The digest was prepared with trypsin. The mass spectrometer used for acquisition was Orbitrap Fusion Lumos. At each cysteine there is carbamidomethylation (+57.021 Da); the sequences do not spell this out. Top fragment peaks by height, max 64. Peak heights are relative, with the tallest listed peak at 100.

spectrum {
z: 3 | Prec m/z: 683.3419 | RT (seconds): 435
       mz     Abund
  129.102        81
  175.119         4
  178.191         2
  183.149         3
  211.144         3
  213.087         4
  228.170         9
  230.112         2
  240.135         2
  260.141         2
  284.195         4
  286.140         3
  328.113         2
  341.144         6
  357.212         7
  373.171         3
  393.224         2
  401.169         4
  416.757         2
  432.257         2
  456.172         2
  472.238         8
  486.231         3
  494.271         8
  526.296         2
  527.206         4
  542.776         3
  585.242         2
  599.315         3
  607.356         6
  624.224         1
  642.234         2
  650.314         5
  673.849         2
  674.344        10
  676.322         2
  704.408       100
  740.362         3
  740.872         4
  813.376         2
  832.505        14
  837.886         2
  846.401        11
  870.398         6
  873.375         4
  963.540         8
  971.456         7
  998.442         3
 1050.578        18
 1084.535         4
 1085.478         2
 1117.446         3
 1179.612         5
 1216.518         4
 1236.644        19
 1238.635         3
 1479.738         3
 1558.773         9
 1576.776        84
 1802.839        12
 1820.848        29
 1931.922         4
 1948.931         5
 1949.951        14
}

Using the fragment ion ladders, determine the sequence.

For the precursor at m/z 683.3419 in charge state 3+, the neutral mass is 2047.004 Da.

y ions read from the C-terminal end; the starting point is water plus a proton (19.018):
y1 175.119: +156.101 = R
y3 393.224: +218.105 = possibly A + F
y4 494.271: +101.047 = T
y5 607.356: +113.085 = L/I
y6 704.408: +97.052 = P
y7 832.505: +128.097 = K
y8 963.540: +131.035 = M
y9 1050.578: +87.038 = S
y10 1179.612: +129.034 = E
y11 1236.644: +57.032 = G
y13 1479.738: +243.094 = possibly D + Q, or E + N, or G + W
y14 1576.776: +97.038 = P
y16 1820.848: +244.072 = possibly D + E, or M(+15.99) + P
y17 1948.931: +128.083 = K
Whole peptide (MH+) minus the last y ion: 99.08 = V

b ions: N-terminus first, starting mass one proton (1.007):
b2 228.170: +227.163 = possibly K + V
b3 357.212: +129.042 = E
b4 472.238: +115.026 = D
b 998.442: +526.204 = residues left unassigned
b 1085.478: +87.036 = S
b 1216.518: +131.040 = M

These singly charged ions give only part of the sequence: VKEDP[gap 243.094]GESMKPLT[gap 218.105]R. L is written for L/I.

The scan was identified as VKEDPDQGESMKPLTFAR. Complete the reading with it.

Gap 243.094 -> DQ (243.086)
Gap 218.105 -> FA (218.106)
Calculated mass 2047.004 Da; observed 2047.004 Da.

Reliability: confident, 99%
Peak assignments: 175.12 [y1], 393.22 [y3], 494.27 [y4], 607.36 [y5], 704.41 [y6], 832.51 [y7], 416.76 [y7++], 963.54 [y8], 1050.58 [y9], 1179.61 [y10], 1236.64 [y11], 1479.74 [y13], 740.36 [y13++], 1576.78 [y14], 846.40 [y15++], 1820.85 [y16], 1948.93 [y17], 650.31 [y17+++], 228.17 [b2], 357.21 [b3], 472.24 [b4], 998.44 [b9], 1085.48 [b10], 1216.52 [b11], 1802.84 [b16], 673.85 [y12-H2O++], 674.34 [y12-NH3++], 1558.77 [y14-H2O], 837.89 [y15-NH3++], 1931.92 [y17-NH3], 211.14 [b2-NH3], 213.09 [DP internal], 260.14 [MK internal], 328.11 [DPD internal], 341.14 [PDQ internal], 373.17 [KED internal], 456.17 [DPDQ internal], 527.21 [PDQGE internal]